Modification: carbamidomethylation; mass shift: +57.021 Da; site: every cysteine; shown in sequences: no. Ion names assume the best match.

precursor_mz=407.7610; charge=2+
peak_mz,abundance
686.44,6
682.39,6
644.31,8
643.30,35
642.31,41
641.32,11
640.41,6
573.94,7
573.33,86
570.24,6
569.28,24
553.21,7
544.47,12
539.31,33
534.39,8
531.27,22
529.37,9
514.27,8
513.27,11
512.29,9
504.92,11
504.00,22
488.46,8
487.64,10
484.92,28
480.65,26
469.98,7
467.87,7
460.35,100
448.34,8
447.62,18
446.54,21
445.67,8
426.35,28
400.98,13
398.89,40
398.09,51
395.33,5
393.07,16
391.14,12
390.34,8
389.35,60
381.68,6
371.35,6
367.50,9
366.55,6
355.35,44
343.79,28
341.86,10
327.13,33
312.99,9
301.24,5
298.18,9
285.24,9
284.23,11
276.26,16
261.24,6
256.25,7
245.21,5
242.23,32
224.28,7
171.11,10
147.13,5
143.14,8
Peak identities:
* 276.26 = y2 +TR
* 389.35 = y3 +L
* 460.35 = y4 +A
* 573.33 = y5 +I
* 686.44 = y6 +I
* 343.79 = y6^2+
* 242.23 = b3 +AGI
* 355.35 = b4 +I
* 426.35 = b5 +A
* 539.31 = b6 +L
* 640.41 = b7 +T
* 371.35 = y3-H2O
* 224.28 = b3-H2O
* 390.34 = y3 isotope
Peptide matches:
- AGIIALTR | 99%
Calculated mass: 813.5072 Da
Precursor error: +0.3 ppm
Explained intensity: 40%
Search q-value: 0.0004
Measured neutral mass: 813.507 Da
Order not shown by the fragments: A1-G2

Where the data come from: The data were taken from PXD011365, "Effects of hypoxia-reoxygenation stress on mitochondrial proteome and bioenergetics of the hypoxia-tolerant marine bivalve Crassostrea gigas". Sample species: Magallana gigas. Sample conditions: material: gill mitochondria; extract: phosphoprotein-enriched mitochondrial proteins. Proteins were digested with trypsin. Low-resolution MS/MS; allow 0.5 m/z on fragment masses.